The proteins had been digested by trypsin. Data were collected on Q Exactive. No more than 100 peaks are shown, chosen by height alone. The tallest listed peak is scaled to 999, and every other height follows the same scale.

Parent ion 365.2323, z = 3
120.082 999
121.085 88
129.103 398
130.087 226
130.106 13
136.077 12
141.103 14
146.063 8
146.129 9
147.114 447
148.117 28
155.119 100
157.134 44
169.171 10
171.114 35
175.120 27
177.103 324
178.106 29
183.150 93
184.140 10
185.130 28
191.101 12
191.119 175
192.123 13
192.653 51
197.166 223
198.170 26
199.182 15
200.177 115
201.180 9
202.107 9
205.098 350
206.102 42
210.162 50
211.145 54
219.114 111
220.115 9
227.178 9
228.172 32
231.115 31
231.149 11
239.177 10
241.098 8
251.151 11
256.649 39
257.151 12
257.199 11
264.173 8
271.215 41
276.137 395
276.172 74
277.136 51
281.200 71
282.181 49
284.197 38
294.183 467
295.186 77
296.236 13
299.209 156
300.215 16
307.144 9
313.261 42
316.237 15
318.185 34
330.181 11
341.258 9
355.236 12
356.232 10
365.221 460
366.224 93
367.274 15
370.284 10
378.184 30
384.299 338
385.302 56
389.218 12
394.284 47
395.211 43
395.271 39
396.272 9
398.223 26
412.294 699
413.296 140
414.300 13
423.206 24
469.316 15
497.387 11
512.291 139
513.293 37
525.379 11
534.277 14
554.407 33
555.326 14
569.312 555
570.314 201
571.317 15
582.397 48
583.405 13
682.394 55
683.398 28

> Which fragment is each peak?
147.114 y1
294.183 y2
512.291 y4
256.649 y4^2
569.312 y5
682.394 y6
228.172 b2
299.209 b3
412.294 b4
525.379 b5
582.397 b6
129.103 y1-18
130.087 y1-17
276.172 y2-18
210.162 b2-18
211.145 b2-17
281.200 b3-18
282.181 b3-17
141.103 b3-18^2
394.284 b4-18
395.271 b4-17
356.232 b7-18^2
200.177 a2
271.215 a3
384.299 a4
497.387 a5
554.407 a6
157.134 internal-AI-28
171.114 internal-VA
177.103 internal-GF-28
185.130 internal-AI
191.119 internal-FA-28
199.182 internal-IL-28
205.098 internal-GF
219.114 internal-FA
227.178 internal-IL
276.137 internal-GFA
284.197 internal-VAI
318.185 internal-LGF
355.236 internal-AILG
389.218 internal-LGFA
423.206 internal-GFAF
120.082 imm. F
121.085 imm. F iso1
130.106 y1-18 iso1
148.117 y1 iso1
178.106 internal-GF-28 iso1
192.123 internal-FA-28 iso1
201.180 a2 iso1
206.102 internal-GF iso1
220.115 internal-FA iso1
257.151 y4^2 iso1
295.186 y2 iso1
300.215 b3 iso1
385.302 a4 iso1
396.272 b4-17 iso1
413.296 b4 iso1
414.300 b4 iso2
513.293 y4 iso1
570.314 y5 iso1
571.317 y5 iso2
583.405 b6 iso1
683.398 y6 iso1

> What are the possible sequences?
  KVAILGFAFK - 99%

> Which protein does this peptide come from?
UDP-glucose 6-dehydrogenase 4 (UGD4, Q9FM01), residues 326 to 335.

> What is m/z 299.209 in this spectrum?
The annotation at m/z 299.209 is b3, which stands for the first 3 residues (KVA), charge 1+.

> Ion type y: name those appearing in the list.
y1, y2, y4, y5 and y6.

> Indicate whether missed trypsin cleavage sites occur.
Yes, 1: after K1.